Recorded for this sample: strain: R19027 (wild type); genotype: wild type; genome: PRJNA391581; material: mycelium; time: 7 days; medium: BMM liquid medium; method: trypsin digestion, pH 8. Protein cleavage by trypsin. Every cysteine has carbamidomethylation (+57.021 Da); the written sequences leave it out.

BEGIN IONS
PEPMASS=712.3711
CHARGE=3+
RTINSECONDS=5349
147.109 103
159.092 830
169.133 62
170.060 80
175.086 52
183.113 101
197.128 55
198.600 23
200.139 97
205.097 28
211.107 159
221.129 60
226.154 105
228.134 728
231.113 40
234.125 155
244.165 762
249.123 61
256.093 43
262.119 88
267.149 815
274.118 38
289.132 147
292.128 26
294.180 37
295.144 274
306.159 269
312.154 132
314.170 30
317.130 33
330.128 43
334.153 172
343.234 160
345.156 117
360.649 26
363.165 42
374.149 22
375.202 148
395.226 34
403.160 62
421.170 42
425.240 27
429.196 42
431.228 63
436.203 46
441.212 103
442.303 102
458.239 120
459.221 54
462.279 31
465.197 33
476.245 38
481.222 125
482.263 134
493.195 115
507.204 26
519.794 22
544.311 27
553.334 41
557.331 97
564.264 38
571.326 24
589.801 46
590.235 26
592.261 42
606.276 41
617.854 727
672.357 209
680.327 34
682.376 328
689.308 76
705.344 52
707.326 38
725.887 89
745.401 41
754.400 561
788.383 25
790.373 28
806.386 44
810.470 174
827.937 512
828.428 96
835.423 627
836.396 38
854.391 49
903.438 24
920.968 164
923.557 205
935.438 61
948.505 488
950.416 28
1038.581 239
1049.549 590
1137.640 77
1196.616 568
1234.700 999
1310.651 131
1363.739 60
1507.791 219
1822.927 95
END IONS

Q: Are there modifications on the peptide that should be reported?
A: The answer is no.

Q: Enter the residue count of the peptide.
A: 18 residues long.

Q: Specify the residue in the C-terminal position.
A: It is lysine (K).

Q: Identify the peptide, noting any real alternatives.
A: FFWFGSEPVDLKSISTFK, probable, 90%

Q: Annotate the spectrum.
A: 159.092 is Imm-W | 169.133 is internal PV-CO | 197.128 is internal PV | 205.097 is internal FG | 221.129 is internal TF-CO | 231.113 is internal TF-H2O | 249.123 is internal TF | 267.149 is a2+ | 274.118 is internal FGS-H2O | 292.128 is internal FGS | 294.180 is y2+ | 295.144 is b2+ | 306.159 is internal FW-CO | 312.154 is internal PVD | 334.153 is internal FW | 395.226 is y3+ | 421.170 is internal FGSE | 425.240 is internal PVDL | 462.279 is y8++ | 481.222 is b3+ | 482.263 is y4+ | 519.794 is y9++ | 553.334 is internal PVDLK | 617.854 is y11++ | 682.376 is y6+ | 725.887 is y13++ | 745.401 is y14-H2O++ | 754.400 is y14++ | 810.470 is y7+ | 827.937 is y15++ | 920.968 is y16++ | 923.557 is y8+ | 1038.581 is y9+ | 1137.640 is y10+ | 1234.700 is y11+ | 1363.739 is y12+ | 1507.791 is y14+ | 1822.927 is y16-H2O+
Probable co-eluting peptide: INFTLYDDVVPK [z=2] - 228.134 is b2+ | 244.165 is y2+ | 343.234 is y3+ | 375.202 is b3+ | 442.303 is y4+ | 476.245 is b4+ | 557.331 is y5+ | 672.357 is y6+ | 835.423 is y7+ | 948.505 is y8+ | 1049.549 is y9+ | 1196.616 is y10+ | 1310.651 is y11+